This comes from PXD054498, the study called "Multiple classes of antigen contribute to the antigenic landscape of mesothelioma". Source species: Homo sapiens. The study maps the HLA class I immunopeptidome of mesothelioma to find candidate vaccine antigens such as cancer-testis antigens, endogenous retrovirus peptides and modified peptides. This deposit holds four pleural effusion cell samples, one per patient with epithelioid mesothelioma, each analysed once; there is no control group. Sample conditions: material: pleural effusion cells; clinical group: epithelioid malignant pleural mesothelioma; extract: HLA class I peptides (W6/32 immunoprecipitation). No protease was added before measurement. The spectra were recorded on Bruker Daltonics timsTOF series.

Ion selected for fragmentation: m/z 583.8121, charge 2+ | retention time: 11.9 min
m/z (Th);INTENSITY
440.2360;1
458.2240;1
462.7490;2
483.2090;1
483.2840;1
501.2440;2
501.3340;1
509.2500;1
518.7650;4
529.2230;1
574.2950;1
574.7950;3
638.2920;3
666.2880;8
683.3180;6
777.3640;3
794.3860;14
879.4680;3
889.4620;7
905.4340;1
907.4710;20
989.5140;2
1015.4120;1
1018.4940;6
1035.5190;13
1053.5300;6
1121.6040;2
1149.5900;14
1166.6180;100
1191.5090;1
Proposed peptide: REENHKLQL (prob. 99%)
Backbone bonds with an ion: 5 of 8 | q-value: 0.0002 | Protein's organism: Homo sapiens | Neutral mass: 1165.610 Da
Fragment ions:
m/z 501.2440: a4
m/z 501.3340: y4
m/z 509.2500: b8-H2O^2
m/z 529.2230: b4
m/z 574.7950: prec-H2O^2
m/z 638.2920: a5
m/z 666.2880: b5
m/z 777.3640: b6-NH3
m/z 794.3860: b6
m/z 879.4680: a7
m/z 889.4620: b7-H2O
m/z 907.4710: b7
m/z 1018.4940: b8-NH3
m/z 1035.5190: b8
m/z 1166.6180: prec